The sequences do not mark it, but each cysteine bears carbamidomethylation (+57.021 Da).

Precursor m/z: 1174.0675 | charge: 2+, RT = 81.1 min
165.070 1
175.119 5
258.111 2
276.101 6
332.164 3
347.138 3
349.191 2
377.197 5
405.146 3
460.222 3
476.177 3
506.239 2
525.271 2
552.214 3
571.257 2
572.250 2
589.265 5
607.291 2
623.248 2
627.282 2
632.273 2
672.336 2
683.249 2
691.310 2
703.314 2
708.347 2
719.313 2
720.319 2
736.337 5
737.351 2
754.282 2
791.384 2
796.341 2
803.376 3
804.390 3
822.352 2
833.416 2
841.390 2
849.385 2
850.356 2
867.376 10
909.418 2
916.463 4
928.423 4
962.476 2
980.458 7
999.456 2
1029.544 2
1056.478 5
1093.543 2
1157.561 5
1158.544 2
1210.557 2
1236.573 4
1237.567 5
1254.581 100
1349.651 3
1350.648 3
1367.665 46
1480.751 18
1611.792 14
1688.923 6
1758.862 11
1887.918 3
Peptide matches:
1) LAM[+15.9949]QEFMILPTGASSFTEAMR	90%
Mods: oxidation on M3
Elemental formula: C102H163N25O32S3
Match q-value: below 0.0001
Protein's organism: Dreissena polymorpha
Neutral mass: 2346.120 Da
Order taken from the database: L1-M3, P10-T11, S15-F16, A19-M20
Interpreted peaks: 1254.58 = y12, 1367.67 = y13, 1480.75 = y14, 1611.79 = y15, 1758.86 = y16, 867.38 = b7, 980.46 = b8, 276.10 = internal M[+15.9949]Q, 589.27 = b5, 736.34 = b6, 1056.48 = y10, 175.12 = y1, 377.20 = y3, 1237.57 = y12-H2O isotope, 1236.57 = y12-H2O, 928.42 = y8, 916.46 = b8-CH4SO, 405.15 = internal M[+15.9949]QE, 332.16 = b3, 460.22 = b4, 803.38 = b7-CH4SO, 1887.92 = y17, 347.14 = internal AM[+15.9949]Q, 1350.65 = y13-NH3, 1349.65 = y13-H2O, 552.21 = internal M[+15.9949]QEF, 841.39 = y7, 850.36 = b7-NH3, 258.11 = internal QE, 672.34 = b6-CH4SO, 607.29 = y5, 999.46 = y9, 1093.54 = b9, 1029.54 = b9-CH4SO, 571.26 = b5-H2O, 525.27 = b5-CH4SO, 719.31 = b6-NH3, 506.24 = y4

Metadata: The biological material was derived from Dreissena polymorpha. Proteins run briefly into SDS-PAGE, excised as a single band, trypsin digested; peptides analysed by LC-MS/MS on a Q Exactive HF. Proteins were digested with trypsin.